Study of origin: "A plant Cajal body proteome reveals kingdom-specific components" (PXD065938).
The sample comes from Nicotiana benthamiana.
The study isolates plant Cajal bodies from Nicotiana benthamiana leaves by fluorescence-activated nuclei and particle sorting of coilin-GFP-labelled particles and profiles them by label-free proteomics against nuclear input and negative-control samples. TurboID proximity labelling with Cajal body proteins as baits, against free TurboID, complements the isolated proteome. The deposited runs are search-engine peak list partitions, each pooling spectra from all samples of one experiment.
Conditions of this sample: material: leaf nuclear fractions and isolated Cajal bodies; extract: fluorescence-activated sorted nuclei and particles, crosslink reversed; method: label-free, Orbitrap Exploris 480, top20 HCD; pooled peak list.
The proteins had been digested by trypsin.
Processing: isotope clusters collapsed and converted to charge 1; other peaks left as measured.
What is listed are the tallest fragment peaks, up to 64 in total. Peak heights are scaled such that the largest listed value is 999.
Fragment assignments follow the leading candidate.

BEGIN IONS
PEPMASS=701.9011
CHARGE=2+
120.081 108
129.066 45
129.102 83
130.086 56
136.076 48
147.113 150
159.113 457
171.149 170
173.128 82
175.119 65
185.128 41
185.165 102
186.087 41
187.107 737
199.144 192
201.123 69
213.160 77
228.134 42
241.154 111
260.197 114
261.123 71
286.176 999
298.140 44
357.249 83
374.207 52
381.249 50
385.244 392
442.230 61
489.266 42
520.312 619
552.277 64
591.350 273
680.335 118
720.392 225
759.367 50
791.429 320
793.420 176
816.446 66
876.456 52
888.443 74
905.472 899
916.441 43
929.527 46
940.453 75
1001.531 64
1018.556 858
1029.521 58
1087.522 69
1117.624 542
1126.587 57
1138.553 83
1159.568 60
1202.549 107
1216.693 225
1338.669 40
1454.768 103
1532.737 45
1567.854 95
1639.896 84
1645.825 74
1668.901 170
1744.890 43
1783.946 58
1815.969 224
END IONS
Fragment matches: 129.102 (y1-H2O), 130.086 (y1-NH3), 136.076 (immonium Y), 147.113 (y1), 159.113 (a2), 171.149 (internal-VV-CO), 185.165 (internal-VI-CO), 186.087 (internal-NA), 187.107 (b2), 199.144 (internal-VV), 213.160 (internal-VI), 228.134 (internal-IN), 260.197 (y2), 261.123 (internal-PY), 286.176 (b3), 298.140 (internal-EAP), 357.249 (a4), 374.207 (internal-PYI), 385.244 (b4), 520.312 (y4), 591.350 (y5), 720.392 (y6), 791.429 (y7), 888.443 (y8-NH3), 905.472 (y8), 1001.531 (y9-NH3), 1018.556 (y9), 1117.624 (y10), 1126.587 (b11-NH3), 1216.693 (y11)
Candidates:
1. SVVVINAEAPYIK (99%)
PTMs: none
Monoisotopic mass: 1401.7868 Da
Precursor mass error: +0.6 ppm
Bonds covered: 10 of 12
Measured neutral mass: 1401.788 Da
Order not shown by the fragments: S1-V2, P10-Y11